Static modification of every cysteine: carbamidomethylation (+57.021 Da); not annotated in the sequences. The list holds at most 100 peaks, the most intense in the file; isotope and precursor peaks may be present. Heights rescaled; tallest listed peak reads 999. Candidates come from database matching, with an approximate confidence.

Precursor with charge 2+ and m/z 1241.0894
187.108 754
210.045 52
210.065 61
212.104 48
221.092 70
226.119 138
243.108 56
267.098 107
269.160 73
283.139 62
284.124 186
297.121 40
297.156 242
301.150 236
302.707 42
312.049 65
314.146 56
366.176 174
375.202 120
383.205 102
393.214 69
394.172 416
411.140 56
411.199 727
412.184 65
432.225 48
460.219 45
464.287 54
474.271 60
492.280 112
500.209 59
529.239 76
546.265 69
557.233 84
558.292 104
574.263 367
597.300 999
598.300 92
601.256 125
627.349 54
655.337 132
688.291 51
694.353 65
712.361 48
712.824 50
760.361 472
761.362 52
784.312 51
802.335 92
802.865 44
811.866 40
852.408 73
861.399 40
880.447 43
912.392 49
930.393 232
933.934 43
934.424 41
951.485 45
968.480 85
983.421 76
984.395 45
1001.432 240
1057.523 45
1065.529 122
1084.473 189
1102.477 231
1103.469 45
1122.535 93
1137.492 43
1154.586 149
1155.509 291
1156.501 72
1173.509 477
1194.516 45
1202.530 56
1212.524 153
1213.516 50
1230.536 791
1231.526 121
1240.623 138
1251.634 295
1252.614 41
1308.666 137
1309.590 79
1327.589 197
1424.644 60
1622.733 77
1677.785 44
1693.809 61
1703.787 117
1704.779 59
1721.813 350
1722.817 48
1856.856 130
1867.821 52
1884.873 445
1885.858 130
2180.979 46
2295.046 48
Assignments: 187.11 = y(2), 301.15 = y(3), 597.30 = y(7), 760.36 = y(8), 1057.52 = y(11), 1154.59 = y(12), 1251.63 = y(13), 1308.67 = y(14), 500.21 = b(5), 601.26 = b(6), 688.29 = b(7), 802.34 = b(8), 930.39 = b(9), 1001.43 = b(10), 1102.48 = b(11), 1173.51 = b(12), 1230.54 = b(13), 1327.59 = b(14), 1424.64 = b(15), 712.82 = b(15)^2+, 1622.73 = b(17), 811.87 = b(17)^2+, 1721.81 = b(18), 861.40 = b(18)^2+, 1884.87 = b(19), 2295.05 = b(24), 283.14 = y(3)-18, 284.12 = y(3)-17, 412.18 = y(5)-17, 784.31 = b(8)-18, 912.39 = b(9)-18, 983.42 = b(10)-18, 984.40 = b(10)-17, 1084.47 = b(11)-18, 1155.51 = b(12)-18, 1212.52 = b(13)-18, 1309.59 = b(14)-18, 802.87 = b(17)-18^2+, 1703.79 = b(18)-18, 852.41 = b(18)-18^2+, 1867.82 = b(19)-17, 933.93 = b(19)-18^2+, 934.42 = b(19)-17^2+, 1693.81 = a(18), 212.10 = internal-NP, 226.12 = internal-AGP, 243.11 = internal-NQ, 297.16 = internal-PAGA, 314.15 = internal-NQA, 393.21 = internal-PPPT, 411.20 = internal-PAGAN, 492.28 = internal-PPPTV, 558.29 = internal-PPTVY, 598.30 = y(7) 13C, 761.36 = y(8) 13C, 1704.78 = b(18)-18 13C, 1722.82 = b(18) 13C
Putative IDs:
  TSSSHTSNQATAGPPPTVYPAGANPA | 0.99
Precursor error: +3.0 ppm; Protein match: MARVEL domain-containing protein (C18E9.9, Q18089); Protein positions: 134-159; Organism: Caenorhabditis elegans; Order taken from the database: T1-H5, P16-T17, P20-A23, P25-A26

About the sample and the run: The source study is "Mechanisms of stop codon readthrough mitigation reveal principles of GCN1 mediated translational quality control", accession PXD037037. The study covers Caenorhabditis elegans and Homo sapiens. Proteins were cut into peptides with trypsin. Measured on Q Exactive HF (HCD).